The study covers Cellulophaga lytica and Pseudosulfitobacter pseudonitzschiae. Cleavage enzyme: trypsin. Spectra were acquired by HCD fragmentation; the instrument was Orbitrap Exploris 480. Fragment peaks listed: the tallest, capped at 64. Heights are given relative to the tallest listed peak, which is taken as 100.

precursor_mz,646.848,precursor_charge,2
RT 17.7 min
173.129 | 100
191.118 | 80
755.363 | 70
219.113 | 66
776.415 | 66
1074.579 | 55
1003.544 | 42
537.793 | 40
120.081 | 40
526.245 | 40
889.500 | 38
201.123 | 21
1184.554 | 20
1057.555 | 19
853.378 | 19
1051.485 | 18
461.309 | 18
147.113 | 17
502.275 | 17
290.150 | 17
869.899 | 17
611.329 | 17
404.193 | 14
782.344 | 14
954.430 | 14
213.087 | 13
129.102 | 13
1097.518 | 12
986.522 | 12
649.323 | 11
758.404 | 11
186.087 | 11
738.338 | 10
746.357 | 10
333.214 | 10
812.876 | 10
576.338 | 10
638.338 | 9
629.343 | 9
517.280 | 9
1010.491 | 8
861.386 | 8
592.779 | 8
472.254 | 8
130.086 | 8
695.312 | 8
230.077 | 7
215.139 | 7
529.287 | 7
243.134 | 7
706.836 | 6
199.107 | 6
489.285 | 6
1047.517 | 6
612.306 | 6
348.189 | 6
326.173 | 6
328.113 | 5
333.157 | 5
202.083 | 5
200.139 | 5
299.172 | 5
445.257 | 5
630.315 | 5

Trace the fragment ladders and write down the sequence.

The precursor at m/z 646.848, charge 2+, has a neutral mass of 1291.681 Da.

The y series goes from the C-terminus, and its starting value is water plus a proton (19.018):
y1 147.113: +128.095 = K
y3 333.214: +186.101 = a gap (could be S + V, in either order)
y4 461.309: +128.095 = K
y5 576.338: +115.029 = D
y7 776.415: +200.077 = a gap (could be A + E, or C + P, in either order)
y8 889.500: +113.085 = L/I
y9 1003.544: +114.044 = N
y10 1074.579: +71.035 = A
Interval from the last y ion to the full peptide (MH+): 218.11 = a gap (could be A + F, in either order)

Stepping through the b ions from the N-terminus, beginning from a proton (1.007):
b2 219.113: +218.106 = a gap (could be A + F, in either order)
b3 290.150: +71.037 = A
b4 404.193: +114.043 = N
b5 517.280: +113.087 = L/I
b? 1047.517: +530.237 = residues not identified by this step
Beyond the last b ion, up to the whole peptide (MH+, less water): 227.16 = a gap (could be K + V, in either order)

From b 1047.517, y 333.214 and the neutral mass: 87.04 = S
From b 1047.517, y 147.113 and the neutral mass: 99.07 = V

That gives (218.106 Da)ANL(200.077 Da)DKSVK; these steps do not settle the rest. L is written for L/I.

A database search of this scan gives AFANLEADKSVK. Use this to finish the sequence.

218.106 = AF (calculated 218.106)
200.077 = EA (calculated 200.080)
Calculated mass 1291.677 Da; observed 1291.681 Da.

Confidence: firm
Peak identities:
a2	191.12
b2	219.11
y7	776.42
y10	1074.58
y9	1003.54
y10++	537.79
Imm-F	120.08
y8	889.50
y10-NH3	1057.56
y4	461.31
y1	147.11
y9++	502.28
b3	290.15
y11++	611.33
b4	404.19
y1-H2O	129.10
y9-NH3	986.52
y7-H2O	758.40
internal-AN	186.09
y3	333.21
y5	576.34
parent-NH3++	638.34
b5	517.28
y1-NH3	130.09
internal-LE-CO	215.14
internal-LE	243.13
a5	489.29
b10	1047.52
internal-FAN	333.16
internal-ANL	299.17
y8++	445.26
Apparently also in the isolation window: SINDPDLSSGSKFQDNSK (3+, m/z 646.97): b2 201.12, y3 348.19, y6 738.34, b7 755.36, y9 1010.49, y10 1097.52, y11 1184.55